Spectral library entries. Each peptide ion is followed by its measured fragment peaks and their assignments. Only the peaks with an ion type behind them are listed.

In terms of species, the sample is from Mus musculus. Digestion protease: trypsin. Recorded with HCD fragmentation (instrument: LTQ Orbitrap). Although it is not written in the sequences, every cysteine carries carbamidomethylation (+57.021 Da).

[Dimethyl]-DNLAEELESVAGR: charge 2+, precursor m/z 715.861
116.071 100 a1+
171.113 12 internal-VA
175.119 46 y1+
200.138 15 internal-NL-CO
228.134 10 internal-NL
230.113 18 a2+
241.082 13 b2-NH3+
243.134 16 internal-EL
258.109 94 b2+
286.150 11 y3-NH3+
303.178 15 y3+
371.192 44 b3+
402.245 19 y4+
442.233 12 b4+
489.279 37 y5+
618.321 20 y6+
731.407 40 y7+
860.453 43 y8+
971.482 12 y9-H2O+
989.478 57 y9+
1060.524 67 y10+
1173.610 25 y11+
1287.664 34 y12+
1288.659 38 y12+ M+1
How sure: 90%